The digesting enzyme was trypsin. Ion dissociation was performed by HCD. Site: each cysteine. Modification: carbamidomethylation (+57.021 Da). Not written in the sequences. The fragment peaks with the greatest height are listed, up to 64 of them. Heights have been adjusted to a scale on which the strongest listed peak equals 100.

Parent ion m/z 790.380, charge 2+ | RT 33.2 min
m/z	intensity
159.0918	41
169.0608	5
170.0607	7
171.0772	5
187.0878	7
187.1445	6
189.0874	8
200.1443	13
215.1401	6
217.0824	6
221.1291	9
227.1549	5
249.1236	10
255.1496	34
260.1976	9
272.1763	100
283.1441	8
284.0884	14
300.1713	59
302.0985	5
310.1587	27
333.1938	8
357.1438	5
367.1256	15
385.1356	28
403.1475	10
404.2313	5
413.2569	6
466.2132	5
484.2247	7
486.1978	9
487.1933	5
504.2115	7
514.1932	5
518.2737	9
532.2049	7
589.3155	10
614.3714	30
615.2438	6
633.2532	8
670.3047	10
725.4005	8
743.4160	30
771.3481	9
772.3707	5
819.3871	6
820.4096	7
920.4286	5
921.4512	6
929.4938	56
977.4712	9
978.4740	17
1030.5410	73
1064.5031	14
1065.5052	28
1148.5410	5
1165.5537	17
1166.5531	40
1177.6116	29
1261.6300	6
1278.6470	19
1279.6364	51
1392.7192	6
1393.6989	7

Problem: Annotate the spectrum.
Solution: 260.20 -> y2, 614.37 -> y3, 743.42 -> y4, 929.49 -> y5, 1030.54 -> y6, 1177.61 -> y7, 1393.70 -> y9, 302.10 -> b3, 403.15 -> b4, 725.40 -> y4-H2O, 1261.63 -> y8-NH3, 169.06 -> b2-H2O, 284.09 -> b3-H2O, 385.14 -> b4-H2O, 532.20 -> b5-H2O, 633.25 -> b6-H2O, 670.30 -> int(WEK(+226.08)), 771.35 -> int(TWEK(+226.08)), 159.09 -> immonium W

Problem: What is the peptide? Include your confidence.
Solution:
1. EGDTFTWEK(+226.08)IK - strong